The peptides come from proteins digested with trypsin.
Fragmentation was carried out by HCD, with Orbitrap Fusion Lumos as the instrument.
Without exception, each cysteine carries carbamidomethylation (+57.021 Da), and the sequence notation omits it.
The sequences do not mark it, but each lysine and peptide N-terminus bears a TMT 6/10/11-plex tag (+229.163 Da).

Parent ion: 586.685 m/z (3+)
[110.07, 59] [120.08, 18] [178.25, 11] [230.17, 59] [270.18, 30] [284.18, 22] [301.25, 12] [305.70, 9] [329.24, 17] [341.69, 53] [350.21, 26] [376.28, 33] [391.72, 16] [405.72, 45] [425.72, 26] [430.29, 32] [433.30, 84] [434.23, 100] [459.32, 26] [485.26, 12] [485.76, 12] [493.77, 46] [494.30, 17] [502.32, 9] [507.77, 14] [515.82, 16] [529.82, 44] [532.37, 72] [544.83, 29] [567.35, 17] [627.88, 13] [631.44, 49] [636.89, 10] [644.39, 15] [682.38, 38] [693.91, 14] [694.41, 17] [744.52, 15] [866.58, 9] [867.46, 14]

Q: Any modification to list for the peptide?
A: No, there is none to report.

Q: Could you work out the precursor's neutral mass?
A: Using (m/z − 1.00728) × 3, the mass is 1757.033 Da.

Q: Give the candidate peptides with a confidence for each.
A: VTHDQGFIVVGK
Estimated confidence: 99%
Other contenders: none close

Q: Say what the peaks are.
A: immonium H 110.07, immonium F 120.08, intact tag 230.17, b3 2+ 284.18, a1 301.25, b1 329.24, b4 2+ 341.69, y1 376.28, b5 2+ 405.72, b6-NH3 2+ 425.72, b2 430.29, y2 433.30, b6 2+ 434.23, b7 2+ 507.77, y3 532.37, b3 567.35, y4 631.44, b4 682.38, y5 744.52, b6 867.46

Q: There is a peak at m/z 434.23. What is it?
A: m/z 434.23 represents b6 2+, namely the first 6 residues (VTHDQG), charge 2+.

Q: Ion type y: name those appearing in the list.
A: y1, y2, y3, y4 and y5.